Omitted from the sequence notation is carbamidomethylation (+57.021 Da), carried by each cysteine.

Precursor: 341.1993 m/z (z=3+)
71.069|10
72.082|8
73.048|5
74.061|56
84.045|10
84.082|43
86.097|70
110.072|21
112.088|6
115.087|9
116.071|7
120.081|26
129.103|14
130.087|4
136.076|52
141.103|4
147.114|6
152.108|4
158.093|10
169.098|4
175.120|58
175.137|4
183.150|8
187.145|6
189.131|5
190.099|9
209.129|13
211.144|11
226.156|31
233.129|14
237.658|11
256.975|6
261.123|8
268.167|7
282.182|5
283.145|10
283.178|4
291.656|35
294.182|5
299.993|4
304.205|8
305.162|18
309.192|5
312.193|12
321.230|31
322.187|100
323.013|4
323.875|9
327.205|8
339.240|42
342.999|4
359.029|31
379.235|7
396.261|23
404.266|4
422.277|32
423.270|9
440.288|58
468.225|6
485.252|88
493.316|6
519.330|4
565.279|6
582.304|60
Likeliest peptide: KPLTPYFR
Match confidence: very high
PTMs: none | Elemental formula: C50H76N12O11 | Bonds covered: 6 of 7 | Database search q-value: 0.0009 | Species: Homo sapiens | Stretches of unproven order: K1-P2
Peaks accounted for: 322.19 is y2; 485.25 is y3; 86.10 is imm(L/I); 582.30 is y4; 440.29 is b4; 175.12 is y1; 74.06 is imm(T); 136.08 is imm(Y); 84.08 is imm(K-NH3); 339.24 is b3; 291.66 is y4++; 422.28 is b4-H2O; 321.23 is b3-H2O; 226.16 is b2; 120.08 is imm(F); 305.16 is y2-NH3; 233.13 is PY-CO internal; 209.13 is b2-NH3; 312.19 is PLT internal; 211.14 is PL internal; 158.09 is y1-NH3; 283.15 is y4-NH3++; 183.15 is PL-CO internal; 261.12 is PY internal; 565.28 is y4-NH3; 112.09 is imm(R-NH3); 468.23 is y3-NH3; 294.18 is PLT-H2O internal; 519.33 is b5-H2O

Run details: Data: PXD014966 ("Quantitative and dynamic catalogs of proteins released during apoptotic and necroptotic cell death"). Origin (species): Homo sapiens. Experimental condition: time: 7 h; method: label-free. Protease: trypsin. The data were collected using HCD fragmentation.